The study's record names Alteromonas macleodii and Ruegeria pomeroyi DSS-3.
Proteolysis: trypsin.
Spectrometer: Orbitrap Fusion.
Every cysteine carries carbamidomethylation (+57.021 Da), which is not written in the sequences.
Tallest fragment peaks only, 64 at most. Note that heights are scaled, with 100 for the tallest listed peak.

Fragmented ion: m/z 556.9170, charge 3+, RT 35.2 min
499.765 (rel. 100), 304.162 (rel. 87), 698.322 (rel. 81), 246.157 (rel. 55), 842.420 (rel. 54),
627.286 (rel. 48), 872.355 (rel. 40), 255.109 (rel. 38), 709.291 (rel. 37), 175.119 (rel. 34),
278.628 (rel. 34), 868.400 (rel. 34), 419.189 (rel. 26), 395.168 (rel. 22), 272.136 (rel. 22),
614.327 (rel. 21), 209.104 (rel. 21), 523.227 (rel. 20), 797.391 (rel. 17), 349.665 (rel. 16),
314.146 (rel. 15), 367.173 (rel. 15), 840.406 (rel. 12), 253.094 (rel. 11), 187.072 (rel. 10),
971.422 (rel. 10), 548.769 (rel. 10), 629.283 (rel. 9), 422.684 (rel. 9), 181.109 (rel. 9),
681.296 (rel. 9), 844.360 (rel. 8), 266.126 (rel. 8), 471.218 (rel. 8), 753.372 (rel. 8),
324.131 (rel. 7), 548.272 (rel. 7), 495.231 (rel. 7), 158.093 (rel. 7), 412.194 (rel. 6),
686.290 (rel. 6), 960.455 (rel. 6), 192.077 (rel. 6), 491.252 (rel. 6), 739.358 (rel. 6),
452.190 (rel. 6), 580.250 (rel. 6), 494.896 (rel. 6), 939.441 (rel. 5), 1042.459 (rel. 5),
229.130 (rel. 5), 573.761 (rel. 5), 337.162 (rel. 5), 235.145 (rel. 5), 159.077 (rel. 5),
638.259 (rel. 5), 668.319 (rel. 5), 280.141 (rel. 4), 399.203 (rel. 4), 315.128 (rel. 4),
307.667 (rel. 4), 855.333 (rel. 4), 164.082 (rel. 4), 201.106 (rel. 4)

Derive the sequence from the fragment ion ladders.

Given a precursor m/z of 556.9170 and a charge of 3+, the neutral mass equals 1667.729 Da.

y series read C-terminus first; origin at water plus a proton (19.018):
y1 175.119: +156.101 = R
y2 304.162: +129.043 = E
y3 419.189: +115.027 = D
y5 627.286: +208.097 = a gap that could be A + H
y6 698.322: +71.036 = A
y7 797.391: +99.069 = V
y8 960.455: +163.064 = Y
Going from the last y ion to the whole peptide (MH+): 708.28 = an open gap

b ions read from the N-terminal end; the starting point is a proton (1.007):
b? 187.072: +186.065 = a gap that could be W, or A + D, or E + G
b? 395.168: +208.096 = a gap that could be A + H
b? 523.227: +128.059 = Q
b? 580.250: +57.023 = G
b? 709.291: +129.041 = E
b? 872.355: +163.064 = Y
b? 971.422: +99.067 = V
b? 1042.459: +71.037 = A

From these steps alone: <gap 186.065><gap 208.096>QGEYVA<gap 208.097>DER.

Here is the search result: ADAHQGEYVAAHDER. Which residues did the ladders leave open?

186.065: AD, 186.064 by calculation
208.096: AH, 208.096 by calculation
208.097: AH, 208.096 by calculation
The peptide's calculated mass is 1667.729 Da.

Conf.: secure, 99%
Assigned peaks:
m/z 158.093: y(1)-17
m/z 159.077: a(2)
m/z 175.119: y(1)
m/z 181.109: internal-AH-28
m/z 187.072: b(2)
m/z 209.104: internal-AH
m/z 253.094: internal-HD
m/z 266.126: internal-HQ
m/z 278.628: y(4)(2+)
m/z 280.141: internal-AAH
m/z 304.162: y(2)
m/z 314.146: y(5)(2+)
m/z 315.128: internal-QGE
m/z 324.131: internal-DAH
m/z 337.162: internal-AHQ
m/z 349.665: y(6)(2+)
m/z 367.173: a(4)
m/z 395.168: b(4)
m/z 399.203: y(7)(2+)
m/z 419.189: y(3)
m/z 452.190: internal-DAHQ
m/z 471.218: y(12)(3+)
m/z 494.896: y(13)(3+)
m/z 495.231: a(5)
m/z 523.227: b(5)
m/z 573.761: y(10)(2+)
m/z 580.250: b(6)
m/z 627.286: y(5)
m/z 629.283: y(11)-17(2+)
m/z 681.296: y(6)-17
m/z 698.322: y(6)
m/z 709.291: b(7)
m/z 797.391: y(7)
m/z 844.360: a(8)
m/z 855.333: b(8)-17
m/z 872.355: b(8)
m/z 960.455: y(8)
m/z 971.422: b(9)
m/z 1042.459: b(10)
Probable second peptide in the scan: DRPMPAAEAR, charge 2, m/z 557.28; its peaks: y(2) 246.157, b(2) 272.136, y(6) 614.327, b(6) 668.319, b(7) 739.358, y(8) 842.420, b(8) 868.400, b(9) 939.441